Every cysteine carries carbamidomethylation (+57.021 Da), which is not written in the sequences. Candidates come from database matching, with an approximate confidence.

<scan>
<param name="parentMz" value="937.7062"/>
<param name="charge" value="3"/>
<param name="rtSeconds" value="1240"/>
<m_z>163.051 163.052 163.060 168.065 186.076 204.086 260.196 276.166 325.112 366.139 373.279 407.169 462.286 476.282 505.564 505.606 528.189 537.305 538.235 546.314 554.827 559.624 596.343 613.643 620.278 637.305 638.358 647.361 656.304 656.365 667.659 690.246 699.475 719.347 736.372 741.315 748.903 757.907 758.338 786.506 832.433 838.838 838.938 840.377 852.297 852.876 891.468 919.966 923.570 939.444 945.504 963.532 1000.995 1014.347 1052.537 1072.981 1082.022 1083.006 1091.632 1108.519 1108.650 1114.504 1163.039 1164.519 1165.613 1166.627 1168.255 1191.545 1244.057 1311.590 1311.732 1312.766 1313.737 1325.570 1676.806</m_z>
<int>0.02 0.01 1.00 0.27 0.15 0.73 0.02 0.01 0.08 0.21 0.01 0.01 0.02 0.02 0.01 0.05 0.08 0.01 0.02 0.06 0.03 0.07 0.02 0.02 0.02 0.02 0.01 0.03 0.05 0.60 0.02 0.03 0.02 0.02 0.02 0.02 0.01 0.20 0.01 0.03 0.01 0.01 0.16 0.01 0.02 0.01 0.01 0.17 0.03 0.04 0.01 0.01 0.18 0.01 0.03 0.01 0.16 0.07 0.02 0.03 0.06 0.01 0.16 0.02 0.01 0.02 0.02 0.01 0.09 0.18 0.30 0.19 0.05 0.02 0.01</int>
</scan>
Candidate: GCMAN[Glycan:HexNAc2Hex8]VTVTR [very likely, 90%]
Molecular formula: C107H183N17O65S2; Monoisotopic mass: 2810.0978 Da; Mass error: -0.4 ppm; Matched intensity: 28%; Bonds covered: 3 of 9; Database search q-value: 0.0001; Neutral mass: 2810.097 Da
Fragment assignments: oxonium HexNAc-2H2O at 168.07, oxonium HexNAc-H2O at 186.08, oxonium HexNAc at 204.09, y2 at 276.17, oxonium HexHexNAc at 366.14, y4 at 476.28, Y2^3+ at 505.56, oxonium Hex2HexNAc at 528.19, Y1^2+ at 656.30, y8 at 891.47, Y0 at 1108.52, Y1 at 1311.59

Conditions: Protein cleavage by trypsin. Fragmentation was done with HCD.